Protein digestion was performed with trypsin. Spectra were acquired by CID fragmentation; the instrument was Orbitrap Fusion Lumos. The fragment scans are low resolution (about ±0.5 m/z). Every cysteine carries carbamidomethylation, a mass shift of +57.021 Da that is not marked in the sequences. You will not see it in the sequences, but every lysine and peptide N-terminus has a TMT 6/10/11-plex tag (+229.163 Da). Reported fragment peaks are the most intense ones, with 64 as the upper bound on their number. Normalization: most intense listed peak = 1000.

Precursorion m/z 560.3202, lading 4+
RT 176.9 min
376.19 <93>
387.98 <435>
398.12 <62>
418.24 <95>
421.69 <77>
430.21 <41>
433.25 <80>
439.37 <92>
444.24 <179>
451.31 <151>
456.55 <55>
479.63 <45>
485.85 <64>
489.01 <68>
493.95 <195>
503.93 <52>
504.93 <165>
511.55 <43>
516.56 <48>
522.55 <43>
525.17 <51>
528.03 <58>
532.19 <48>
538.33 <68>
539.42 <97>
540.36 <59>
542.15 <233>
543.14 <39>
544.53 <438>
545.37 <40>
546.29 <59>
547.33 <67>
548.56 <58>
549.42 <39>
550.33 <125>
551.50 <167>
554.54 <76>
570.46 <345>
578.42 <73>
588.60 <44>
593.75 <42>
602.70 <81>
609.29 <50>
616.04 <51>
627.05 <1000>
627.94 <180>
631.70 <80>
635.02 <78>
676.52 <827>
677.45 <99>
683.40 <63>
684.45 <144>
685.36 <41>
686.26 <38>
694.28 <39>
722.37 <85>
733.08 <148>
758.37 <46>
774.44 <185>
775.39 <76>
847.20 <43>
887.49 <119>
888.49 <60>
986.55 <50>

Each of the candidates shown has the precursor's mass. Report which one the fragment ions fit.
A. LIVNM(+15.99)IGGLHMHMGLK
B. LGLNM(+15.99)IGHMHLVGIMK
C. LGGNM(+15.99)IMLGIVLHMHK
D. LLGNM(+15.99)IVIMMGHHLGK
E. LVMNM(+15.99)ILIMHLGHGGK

D
Matches among the b and y ions: 10 for A, 12 for B, 1 for C, 20 for D and 5 for E.

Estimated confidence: almost certain
Ions assigned: 376.19 is y1, 433.25 is y2, 546.29 is y3, 683.40 is y4, 439.37 is y6^2, 504.93 is y7^2, 570.46 is y8^2, 627.05 is y9^2, 418.24 is y9^3, 676.52 is y10^2, 451.31 is y10^3, 733.08 is y11^2, 774.44 is b5, 387.98 is b5^2, 887.49 is b6, 444.24 is b6^2, 986.55 is b7, 493.95 is b7^2, 550.33 is b8^2, 602.70 is b14^3, 775.39 is b5 13C, 888.49 is b6 13C